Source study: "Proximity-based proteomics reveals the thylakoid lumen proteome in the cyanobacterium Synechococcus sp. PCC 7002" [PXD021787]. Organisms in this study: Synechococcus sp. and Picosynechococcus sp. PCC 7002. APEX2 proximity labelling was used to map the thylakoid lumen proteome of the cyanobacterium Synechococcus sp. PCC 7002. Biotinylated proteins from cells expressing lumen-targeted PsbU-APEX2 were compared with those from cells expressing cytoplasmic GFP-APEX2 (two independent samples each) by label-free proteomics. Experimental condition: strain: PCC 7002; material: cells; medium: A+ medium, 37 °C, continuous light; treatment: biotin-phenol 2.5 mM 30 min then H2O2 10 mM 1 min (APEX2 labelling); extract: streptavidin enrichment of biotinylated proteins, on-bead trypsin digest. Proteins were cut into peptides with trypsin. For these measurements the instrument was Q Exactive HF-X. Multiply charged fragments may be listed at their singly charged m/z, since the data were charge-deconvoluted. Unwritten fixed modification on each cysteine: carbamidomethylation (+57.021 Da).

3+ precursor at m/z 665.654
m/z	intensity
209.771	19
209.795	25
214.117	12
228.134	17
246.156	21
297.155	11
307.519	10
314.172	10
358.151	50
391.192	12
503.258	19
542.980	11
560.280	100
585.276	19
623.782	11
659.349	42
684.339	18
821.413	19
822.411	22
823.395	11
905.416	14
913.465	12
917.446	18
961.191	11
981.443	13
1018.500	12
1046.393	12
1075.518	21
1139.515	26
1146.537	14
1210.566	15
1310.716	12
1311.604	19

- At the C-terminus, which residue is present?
  Arginine (R).

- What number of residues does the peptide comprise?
  It has 17 residues.

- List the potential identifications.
  #1 GHYLNVTAGTCEEM[Oxidation]LKR - confident

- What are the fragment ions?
  358.15  b3+
585.28  b5+
684.34  b6+
821.41  y6+
913.47  b9+
917.45  y7-CH4SO+
981.44  y7+
1018.50  y8-CH4SO+
1075.52  y9-CH4SO+
1139.52  y9+
1210.57  y10+
1311.60  y11+

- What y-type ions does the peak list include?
  y6, y7, y9, y10 and y11.